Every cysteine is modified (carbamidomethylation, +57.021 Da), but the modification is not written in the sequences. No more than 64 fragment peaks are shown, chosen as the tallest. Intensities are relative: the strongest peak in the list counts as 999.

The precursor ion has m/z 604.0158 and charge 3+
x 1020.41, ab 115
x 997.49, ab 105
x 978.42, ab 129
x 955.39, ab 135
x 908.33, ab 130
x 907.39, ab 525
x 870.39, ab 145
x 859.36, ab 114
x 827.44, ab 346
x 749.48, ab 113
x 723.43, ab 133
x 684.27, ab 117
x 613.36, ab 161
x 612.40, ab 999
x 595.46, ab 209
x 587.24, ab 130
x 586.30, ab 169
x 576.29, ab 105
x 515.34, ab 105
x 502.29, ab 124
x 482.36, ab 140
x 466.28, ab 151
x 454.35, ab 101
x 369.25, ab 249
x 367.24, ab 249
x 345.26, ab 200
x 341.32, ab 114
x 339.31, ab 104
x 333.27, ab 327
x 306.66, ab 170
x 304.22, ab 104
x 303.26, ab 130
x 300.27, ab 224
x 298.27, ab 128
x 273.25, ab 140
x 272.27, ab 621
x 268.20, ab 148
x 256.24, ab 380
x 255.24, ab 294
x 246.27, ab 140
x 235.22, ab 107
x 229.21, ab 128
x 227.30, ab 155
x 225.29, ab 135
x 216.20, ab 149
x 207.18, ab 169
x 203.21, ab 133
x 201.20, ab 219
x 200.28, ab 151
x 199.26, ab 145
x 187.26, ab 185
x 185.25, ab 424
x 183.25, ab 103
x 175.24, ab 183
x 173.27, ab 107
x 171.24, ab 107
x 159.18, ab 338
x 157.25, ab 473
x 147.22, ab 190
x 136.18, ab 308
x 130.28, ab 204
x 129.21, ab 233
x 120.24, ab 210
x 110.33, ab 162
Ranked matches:
  ALALLSDEGLSQPGIVVK (very strong)
Formula: C81H140N20O26
Calculated mass: 1809.0248 Da
Explained intensity: 35%
Backbone bonds with an ion: 12 of 17
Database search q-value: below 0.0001
Neutral mass: 1809.026 Da
Order not shown by the fragments: A1-L2, S6-D7, G9-L10, S11-Q12, G14-I15
Labelled peaks: y1+ = 147.22, a2+ = 157.25, y3++ = 173.27, b2+ = 185.25, y2-NH3+ = 229.21, y2+ = 246.27, b3+ = 256.24, y3+ = 345.26, b4+ = 369.25, b5+ = 482.36, y5+ = 515.34, y6+ = 612.40, y6+ isotope = 613.36, b7+ = 684.27, y7-NH3+ = 723.43, y8+ = 827.44, b9+ or y17++ = 870.39, y10+ = 997.49

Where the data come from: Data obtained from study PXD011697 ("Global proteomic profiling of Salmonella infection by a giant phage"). Source species: Salmonella phage SPN3US. Recorded for this sample: material: cells; medium: M9CA medium with glucose. Enzyme: trypsin. The experiment used Orbitrap Fusion Lumos as its mass spectrometer. Low-resolution MS/MS; allow 0.5 m/z on fragment masses.